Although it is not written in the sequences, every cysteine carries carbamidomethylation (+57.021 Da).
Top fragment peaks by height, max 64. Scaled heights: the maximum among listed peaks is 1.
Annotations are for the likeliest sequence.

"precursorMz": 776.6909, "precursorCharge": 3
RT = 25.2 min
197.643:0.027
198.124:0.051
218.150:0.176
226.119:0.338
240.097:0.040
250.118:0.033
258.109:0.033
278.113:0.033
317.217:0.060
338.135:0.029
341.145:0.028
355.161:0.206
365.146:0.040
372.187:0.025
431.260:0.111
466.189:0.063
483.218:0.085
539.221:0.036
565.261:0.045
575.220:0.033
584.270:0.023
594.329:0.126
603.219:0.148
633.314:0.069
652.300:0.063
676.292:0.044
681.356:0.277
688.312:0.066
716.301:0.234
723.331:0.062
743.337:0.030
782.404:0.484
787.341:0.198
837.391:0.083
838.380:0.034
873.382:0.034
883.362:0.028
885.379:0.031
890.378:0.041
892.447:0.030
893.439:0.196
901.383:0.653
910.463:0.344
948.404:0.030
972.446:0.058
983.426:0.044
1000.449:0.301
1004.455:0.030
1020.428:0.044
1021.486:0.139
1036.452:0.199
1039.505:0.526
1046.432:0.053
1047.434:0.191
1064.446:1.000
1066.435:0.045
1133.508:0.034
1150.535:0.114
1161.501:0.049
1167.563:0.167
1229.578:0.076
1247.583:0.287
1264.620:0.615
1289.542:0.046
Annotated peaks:
218.150: y2 +AK
317.217: y3 +V
431.260: y4 +N
594.329: y5 +Y
681.356: y6 +S
782.404: y7 +T
910.463: y8 +Q
1039.505: y9 +E
1167.563: y10 +Q
1264.620: y11 +P
603.219: b6
716.301: b7 +I
787.341: b8 +A
901.383: b9 +N
1064.446: b10 +Y
1161.501: b11 +P
892.447: y8-H2O
893.439: y8-NH3
1021.486: y9-H2O
1150.535: y10-NH3
1247.583: y11-NH3
258.109: b3-CH4SO
539.221: b6-CH4SO
652.300: b7-CH4SO
1000.449: b10-CH4SO
1046.432: b10-H2O
575.220: a6
688.312: a7
873.382: a9
1036.452: a10
1133.508: a11
198.124: PQ-CO internal
226.119: PQ internal
250.118: NY-CO internal
278.113: NY internal
355.161: PQE internal
365.146: SYN internal
483.218: PQEQ internal
584.270: PQEQT internal
Assignment: SSM(+15.99)SGHIANYPQEQTSYNVAK
ID confidence: fairly confident, 95%
Modified residues: oxidation on M3
Theoretical neutral mass: 2327.0488 Da
Precursor mass error: +0.9 ppm
Organism: Sordaria macrospora
Measured neutral mass: 2327.051 Da
Peptide ends: one end was not made by the enzyme
Order not fixed by the main ion series: S1-H6, A20-K21

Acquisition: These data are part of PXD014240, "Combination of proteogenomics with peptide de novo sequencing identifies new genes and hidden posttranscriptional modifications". Sample organism: Sordaria macrospora. Experimental condition: strain: R19027 (wild type); genotype: wild type; genome: PRJNA391581; material: mycelium; time: 7 days; medium: BMM liquid medium; method: trypsin digestion, pH 8. Digest: trypsin.